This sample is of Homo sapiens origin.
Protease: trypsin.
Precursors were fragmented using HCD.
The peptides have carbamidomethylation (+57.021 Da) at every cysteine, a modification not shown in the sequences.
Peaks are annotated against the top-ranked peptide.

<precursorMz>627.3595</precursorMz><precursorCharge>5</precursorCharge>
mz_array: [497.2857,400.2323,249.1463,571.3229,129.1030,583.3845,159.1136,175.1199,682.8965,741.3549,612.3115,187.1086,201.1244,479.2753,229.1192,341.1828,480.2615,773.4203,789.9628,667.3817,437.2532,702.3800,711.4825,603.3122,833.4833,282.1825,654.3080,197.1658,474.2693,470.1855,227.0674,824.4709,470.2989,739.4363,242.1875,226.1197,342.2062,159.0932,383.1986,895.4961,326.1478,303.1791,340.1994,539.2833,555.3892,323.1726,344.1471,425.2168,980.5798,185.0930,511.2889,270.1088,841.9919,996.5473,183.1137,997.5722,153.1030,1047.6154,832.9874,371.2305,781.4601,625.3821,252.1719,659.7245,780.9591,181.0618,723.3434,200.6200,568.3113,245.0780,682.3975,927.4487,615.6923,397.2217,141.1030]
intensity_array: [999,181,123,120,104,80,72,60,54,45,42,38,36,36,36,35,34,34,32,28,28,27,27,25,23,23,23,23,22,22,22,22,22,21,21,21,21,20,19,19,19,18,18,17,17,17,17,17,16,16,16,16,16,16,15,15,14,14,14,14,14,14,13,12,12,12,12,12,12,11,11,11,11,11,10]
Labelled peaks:
175.1199: y1
303.1791: y2
400.2323: y3
200.6200: y3(2+)
497.2857: y4
249.1463: y4(2+)
612.3115: y5
741.3549: y6
927.4487: y8
242.1875: b2
371.2305: b3
470.2989: b4
583.3845: b5
711.4825: b6
980.5798: b9
625.3821: b12(2+)
682.8965: b13(2+)
739.4363: b14(2+)
789.9628: b15(2+)
833.4833: b16(2+)
479.2753: y4-H2O
480.2615: y4-NH3
723.3434: y6-H2O
780.9591: b15-H2O(2+)
824.4709: b16-H2O(2+)
555.3892: a5
159.1136: int. SV-CO
183.1137: int. LS-H2O
187.1086: int. SV
201.1244: int. LS
226.1197: int. PQ
227.0674: int. ED-H2O
229.1192: int. EV
245.0780: int. ED
270.1088: int. PGD
323.1726: int. PPQ
342.2062: int. IEV
344.1471: int. VED
539.2833: int. PGDLGV
781.4601: b15-H2O(2+) isotope
Ranked matches:
1. KIEVIKPGDLGVDLTSKLSVISVEDPPQR, near certain
Chemical formula: C139H238N36O45
Precursor mass error: +5.4 ppm
Intensity explained: 73%
Order not fixed by the main ion series: K1-I2, P7-D9, L10-V12, K17-I21, S22-V23